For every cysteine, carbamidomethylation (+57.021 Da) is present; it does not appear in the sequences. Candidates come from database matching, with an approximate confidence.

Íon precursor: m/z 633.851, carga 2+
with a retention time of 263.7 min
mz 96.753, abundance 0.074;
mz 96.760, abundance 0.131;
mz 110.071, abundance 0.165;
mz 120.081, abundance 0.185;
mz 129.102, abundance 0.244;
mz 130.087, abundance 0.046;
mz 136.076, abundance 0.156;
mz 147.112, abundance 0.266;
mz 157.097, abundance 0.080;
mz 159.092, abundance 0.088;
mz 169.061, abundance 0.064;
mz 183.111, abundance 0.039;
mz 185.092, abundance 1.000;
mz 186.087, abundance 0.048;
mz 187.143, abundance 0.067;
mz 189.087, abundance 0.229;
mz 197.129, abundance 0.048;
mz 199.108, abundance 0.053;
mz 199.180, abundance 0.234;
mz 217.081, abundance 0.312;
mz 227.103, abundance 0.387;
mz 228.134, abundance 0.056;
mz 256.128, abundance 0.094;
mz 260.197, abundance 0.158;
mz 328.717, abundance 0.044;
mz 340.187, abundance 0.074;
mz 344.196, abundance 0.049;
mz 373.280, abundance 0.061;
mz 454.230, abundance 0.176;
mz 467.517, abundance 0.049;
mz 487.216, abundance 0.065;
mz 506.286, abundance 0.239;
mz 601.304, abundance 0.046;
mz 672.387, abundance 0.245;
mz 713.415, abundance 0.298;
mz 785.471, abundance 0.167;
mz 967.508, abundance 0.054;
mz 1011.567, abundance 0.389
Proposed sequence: (ac)-AAAPELPESIVK
How sure: strong, 90%
Mods: acetylation on the N-terminus | Calculated mass: 1265.6867 Da | Share of listed intensity explained: 63% | From protein: Fimbrin (TRIADDRAFT_59481, B3S5U7) | Stretches of unproven order: A1-A2, P4-E5, P7-V11
Peak labels: 185.092 = b2 | 1011.567 = y9 | 227.103 = internal-PE | 217.081 = internal-ES | 147.112 = y1 | 672.387 = y6 | 129.102 = y1-H2O | 506.286 = y9(2+) | 189.087 = internal-ES-CO | 785.471 = y7 | 256.128 = b3 | 157.097 = a2 | 340.187 = internal-PEL | 228.134 = a3 | 199.108 = internal-PE-CO | 130.087 = y1-NH3

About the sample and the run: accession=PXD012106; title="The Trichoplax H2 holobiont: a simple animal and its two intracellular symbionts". Sample source (organism): Trichoplax sp. H2. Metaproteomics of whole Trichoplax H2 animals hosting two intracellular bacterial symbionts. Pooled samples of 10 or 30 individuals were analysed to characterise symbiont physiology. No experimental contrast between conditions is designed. Conditions of this sample: material: whole animals. Peptides were generated by digestion with trypsin. Instrument used: Q Exactive. Fragmentation used: HCD.